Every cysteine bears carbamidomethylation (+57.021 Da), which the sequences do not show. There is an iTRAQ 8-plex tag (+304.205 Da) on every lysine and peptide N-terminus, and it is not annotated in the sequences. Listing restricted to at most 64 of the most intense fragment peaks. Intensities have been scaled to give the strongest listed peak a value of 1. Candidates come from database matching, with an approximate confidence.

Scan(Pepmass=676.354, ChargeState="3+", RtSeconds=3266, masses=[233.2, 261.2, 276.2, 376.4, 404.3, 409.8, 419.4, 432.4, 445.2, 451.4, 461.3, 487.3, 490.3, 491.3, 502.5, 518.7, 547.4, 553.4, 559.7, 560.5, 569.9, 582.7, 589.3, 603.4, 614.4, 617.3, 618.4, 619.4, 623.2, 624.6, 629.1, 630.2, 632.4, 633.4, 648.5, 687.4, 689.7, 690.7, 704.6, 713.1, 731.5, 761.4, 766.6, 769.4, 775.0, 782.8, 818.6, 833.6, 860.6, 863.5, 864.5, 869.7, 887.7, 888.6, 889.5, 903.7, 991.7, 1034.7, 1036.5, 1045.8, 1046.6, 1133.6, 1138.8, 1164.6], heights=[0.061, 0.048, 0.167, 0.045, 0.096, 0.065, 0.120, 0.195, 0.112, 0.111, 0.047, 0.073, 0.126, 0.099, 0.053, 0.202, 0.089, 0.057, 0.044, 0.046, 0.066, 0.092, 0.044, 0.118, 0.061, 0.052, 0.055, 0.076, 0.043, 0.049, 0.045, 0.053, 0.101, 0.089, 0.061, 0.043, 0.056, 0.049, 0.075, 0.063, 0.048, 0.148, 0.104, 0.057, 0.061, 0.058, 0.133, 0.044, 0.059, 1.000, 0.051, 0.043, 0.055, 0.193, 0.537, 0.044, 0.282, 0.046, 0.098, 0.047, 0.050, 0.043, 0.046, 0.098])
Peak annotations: 490.3 [y4], 603.4 [y5], 766.6 [y6], 863.5 [y7], 432.4 [y7++], 991.7 [y8], 1138.8 [y9], 569.9 [y9++], 404.3 [b1], 461.3 [b2], 761.4 [b6], 889.5 [b8], 445.2 [b8++], 1036.5 [b9], 518.7 [b9++], 1164.6 [b10], 582.7 [b10++], 769.4 [b13++], 376.4 [a1], 864.5 [y7 13C]
Shortlist:
* VGDGAGGAFQPYLDSLR: secure, 99%
Calculated monoisotopic mass: 2026.0427 Da
Share of listed intensity explained: 54%
Cleavages seen: 9 of 16
Observed mass: 2026.040 Da

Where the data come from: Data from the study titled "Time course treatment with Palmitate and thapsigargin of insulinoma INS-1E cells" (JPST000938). Biological source: Rattus rattus. Sample details: material: INS-1E insulinoma cells; strain: INS-1E. Digestion: trypsin. Instrument = LTQ Orbitrap Velos; fragmentation = CID. The fragment scans are low resolution (about ±0.5 m/z).